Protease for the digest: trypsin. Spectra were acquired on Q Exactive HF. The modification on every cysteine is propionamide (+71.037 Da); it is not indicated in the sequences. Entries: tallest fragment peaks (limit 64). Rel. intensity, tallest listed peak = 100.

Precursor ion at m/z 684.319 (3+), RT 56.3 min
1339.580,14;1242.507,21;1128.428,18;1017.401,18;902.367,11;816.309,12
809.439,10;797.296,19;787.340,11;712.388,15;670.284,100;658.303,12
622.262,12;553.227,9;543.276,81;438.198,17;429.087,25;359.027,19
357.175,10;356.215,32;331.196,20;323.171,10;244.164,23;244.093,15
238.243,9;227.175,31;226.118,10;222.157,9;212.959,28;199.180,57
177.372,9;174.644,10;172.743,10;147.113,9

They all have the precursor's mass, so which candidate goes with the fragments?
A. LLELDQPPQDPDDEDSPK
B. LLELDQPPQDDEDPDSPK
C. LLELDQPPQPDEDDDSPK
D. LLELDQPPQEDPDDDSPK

Option B. Series b and y, matched ions: 12 for A, 15 for B, 11 for C and 11 for D.

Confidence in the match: 99%
Assigned peaks:
ion	m/z
y1	147.11
y2	244.16
y3	331.20
y5	543.28
y6	658.30
y7	787.34
y8	902.37
y9	1017.40
y11	1242.51
y12	1339.58
y12(2+)	670.28
b2	227.18
b3	356.22
b6	712.39
b7	809.44
y10-NH3	1128.43
a2	199.18
int(QP)	226.12
int(DQ)	244.09
int(QPP)	323.17
int(LDQ)	357.18
int(DQPP)	438.20
int(PPQDD)	553.23